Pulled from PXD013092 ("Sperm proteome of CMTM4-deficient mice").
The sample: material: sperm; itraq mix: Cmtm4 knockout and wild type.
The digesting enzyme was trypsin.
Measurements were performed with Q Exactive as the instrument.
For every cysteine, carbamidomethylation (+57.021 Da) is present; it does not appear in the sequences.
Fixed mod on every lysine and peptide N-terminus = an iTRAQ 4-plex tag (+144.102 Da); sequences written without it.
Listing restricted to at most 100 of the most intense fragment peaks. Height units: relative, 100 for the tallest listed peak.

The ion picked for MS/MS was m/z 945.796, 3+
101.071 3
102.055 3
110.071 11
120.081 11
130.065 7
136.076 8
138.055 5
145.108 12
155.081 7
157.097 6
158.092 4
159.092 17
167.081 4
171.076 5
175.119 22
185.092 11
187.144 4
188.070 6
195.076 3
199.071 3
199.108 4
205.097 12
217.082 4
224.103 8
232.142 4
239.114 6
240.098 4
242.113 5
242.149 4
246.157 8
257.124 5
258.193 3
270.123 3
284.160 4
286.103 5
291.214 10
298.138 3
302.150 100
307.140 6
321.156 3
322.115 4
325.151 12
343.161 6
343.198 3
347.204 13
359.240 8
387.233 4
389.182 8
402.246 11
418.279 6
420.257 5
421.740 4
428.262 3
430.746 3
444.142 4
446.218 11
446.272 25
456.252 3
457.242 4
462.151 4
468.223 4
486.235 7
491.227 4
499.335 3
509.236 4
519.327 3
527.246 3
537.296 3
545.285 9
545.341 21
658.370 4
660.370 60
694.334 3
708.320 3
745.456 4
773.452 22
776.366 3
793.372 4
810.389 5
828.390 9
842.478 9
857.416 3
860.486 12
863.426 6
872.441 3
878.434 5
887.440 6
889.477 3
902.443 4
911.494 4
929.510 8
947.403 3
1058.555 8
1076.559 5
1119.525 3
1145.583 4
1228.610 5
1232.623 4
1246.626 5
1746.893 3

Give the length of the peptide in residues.
It has 25 residues.

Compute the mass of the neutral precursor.
The calculation (m/z − 1.00728) × 3 returns 2834.366 Da.

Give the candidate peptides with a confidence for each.
TTVVDLSSESTLQQWSTPGSTPSPW
Match confidence: secure
Not ruled out: none

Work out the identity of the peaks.
101.07 [imm(Q)], 102.06 [imm(E)], 145.11 [whole tag], 155.08 [int(PG)], 157.10 [int(PS-CO)], 159.09 [imm(W)], 167.08 [int(PS-H2O)], 185.09 [int(PS)], 199.07 [int(SE-H2O)], 199.11 [int(TP)], 205.10 [y1+], 217.08 [int(SE)], 224.10 [int(PGS-H2O)], 242.11 [int(PGS)], 242.15 [int(LQ)], 246.16 [b1+], 257.12 [int(QQ)], 302.15 [y2+], 343.16 [int(STPG)], 343.20 [int(TLQ)], 347.20 [b2+], 389.18 [y3+], 418.28 [a3+], 428.26 [b3-H2O+], 446.27 [b3+], 468.22 [y4-H2O+], 486.24 [y4+], 527.25 [int(PGSTPS)], 545.34 [b4+], 660.37 [b5+], 745.46 [a6+], 773.45 [b6+], 828.39 [y8+], 842.48 [b7-H2O+], 860.49 [b7+], 929.51 [b8-H2O+], 1058.56 [b9-H2O+], 1076.56 [b9+], 1145.58 [b10-H2O+], 1246.63 [b11-H2O+]

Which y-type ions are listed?
y1, y2, y3, y4 and y8.